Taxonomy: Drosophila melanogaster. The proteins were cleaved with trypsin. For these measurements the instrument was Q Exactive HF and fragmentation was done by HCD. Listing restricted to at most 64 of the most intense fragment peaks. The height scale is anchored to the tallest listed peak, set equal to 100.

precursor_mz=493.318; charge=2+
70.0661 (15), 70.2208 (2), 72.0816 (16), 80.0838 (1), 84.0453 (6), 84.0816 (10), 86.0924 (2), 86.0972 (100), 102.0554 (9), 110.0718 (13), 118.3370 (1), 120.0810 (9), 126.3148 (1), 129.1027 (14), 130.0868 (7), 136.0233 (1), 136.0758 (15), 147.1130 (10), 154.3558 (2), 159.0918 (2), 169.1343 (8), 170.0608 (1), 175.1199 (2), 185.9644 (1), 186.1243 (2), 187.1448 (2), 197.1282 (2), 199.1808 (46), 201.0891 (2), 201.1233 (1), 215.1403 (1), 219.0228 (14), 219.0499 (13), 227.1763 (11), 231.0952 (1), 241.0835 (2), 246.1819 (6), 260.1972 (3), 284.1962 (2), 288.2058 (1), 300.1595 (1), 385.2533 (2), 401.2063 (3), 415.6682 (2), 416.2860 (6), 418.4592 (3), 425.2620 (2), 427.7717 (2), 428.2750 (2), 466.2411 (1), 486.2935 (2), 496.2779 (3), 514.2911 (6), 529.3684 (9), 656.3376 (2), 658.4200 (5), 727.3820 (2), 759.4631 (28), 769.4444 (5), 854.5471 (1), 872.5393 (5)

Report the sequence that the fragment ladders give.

Precursor record: m/z 493.318 | charge 2+ | neutral mass 984.621 Da.

From a start of water plus a proton (19.018), the y ions read from the C-terminal end:
y1 147.1130: +128.0952 = K
y2 246.1819: +99.0689 = V
y4 416.2860: +170.1041 = possibly A + V, or G + L/I (order not shown)
y5 529.3684: +113.0824 = L/I
y6 658.4200: +129.0516 = E
y7 759.4631: +101.0431 = T
y8 872.5393: +113.0762 = L/I
Beyond the last y ion, up to the whole peptide (MH+): 113.09 = L/I

So far the sequence reads LLTEL[gap 170.1041]VK, with masses in place of the unread parts. L is written for L/I.

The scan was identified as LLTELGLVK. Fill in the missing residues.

170.1041: GL, 170.106 by calculation
Whole peptide: calculated 984.622 Da, measured 984.621.

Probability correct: 0.99
Matched peaks: 86.10 -> L/I immonium, 199.18 -> a2, 759.46 -> y7, 72.08 -> V immonium, 129.10 -> y1-H2O, 227.18 -> b2, 147.11 -> y1, 84.08 -> K-NH3 immonium, 529.37 -> y5, 102.06 -> E immonium, 130.09 -> y1-NH3, 84.05 -> E-H2O immonium, 416.29 -> y4, 246.18 -> y2, 872.54 -> y8, 658.42 -> y6, 401.21 -> int. TELG, 187.14 -> int. LT-CO, 284.20 -> int. LGL, 197.13 -> int. LT-H2O, 428.28 -> y8-H2O++ iso1, 427.77 -> y8-H2O++, 854.55 -> y8-H2O, 215.14 -> int. LT